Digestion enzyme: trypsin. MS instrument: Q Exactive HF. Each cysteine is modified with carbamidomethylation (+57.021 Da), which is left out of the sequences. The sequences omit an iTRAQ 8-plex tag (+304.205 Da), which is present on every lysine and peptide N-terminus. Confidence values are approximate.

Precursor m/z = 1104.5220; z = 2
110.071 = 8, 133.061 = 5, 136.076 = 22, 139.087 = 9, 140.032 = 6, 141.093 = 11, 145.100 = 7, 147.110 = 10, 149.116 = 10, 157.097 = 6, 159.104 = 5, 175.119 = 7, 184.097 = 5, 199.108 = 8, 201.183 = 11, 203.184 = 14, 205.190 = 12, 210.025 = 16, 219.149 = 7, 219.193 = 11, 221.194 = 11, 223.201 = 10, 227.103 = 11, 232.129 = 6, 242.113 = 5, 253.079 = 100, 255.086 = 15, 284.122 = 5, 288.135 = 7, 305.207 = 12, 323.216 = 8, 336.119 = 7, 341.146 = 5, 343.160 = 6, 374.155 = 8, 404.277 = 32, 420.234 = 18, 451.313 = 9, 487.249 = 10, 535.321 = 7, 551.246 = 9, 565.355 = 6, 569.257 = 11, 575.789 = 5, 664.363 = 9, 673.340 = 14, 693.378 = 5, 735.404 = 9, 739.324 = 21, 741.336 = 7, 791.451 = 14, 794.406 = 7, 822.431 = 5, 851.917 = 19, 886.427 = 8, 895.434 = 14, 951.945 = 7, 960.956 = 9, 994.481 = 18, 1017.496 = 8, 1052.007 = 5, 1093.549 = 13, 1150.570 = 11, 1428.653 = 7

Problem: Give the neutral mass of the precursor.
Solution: A neutral mass of 2207.029 Da follows from (m/z − 1.00728) × 2.

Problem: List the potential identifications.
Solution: VMEASGDVGYDAATGTFVN, secure

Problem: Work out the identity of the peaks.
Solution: y1 (133.06), imm Y (136.08), y2 (232.13), b1 (404.28), b2 (535.32), b3 (664.36), b4 (735.40), b5 (822.43), b7 (994.48), b8 (1093.55), b9 (1150.57), b11 (1428.65)

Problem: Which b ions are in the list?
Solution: b1, b2, b3, b4, b5, b7, b8, b9 and b11.

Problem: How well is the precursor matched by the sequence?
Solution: Compared with the calculated m/z (1104.5252), the error amounts to -2.9 ppm.

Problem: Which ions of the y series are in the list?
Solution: y1 and y2.

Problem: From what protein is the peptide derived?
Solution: Heat shock protein 60 (HSP60, C0LI99), residues 493 to 511 (not unique: other genes encoding it, 1).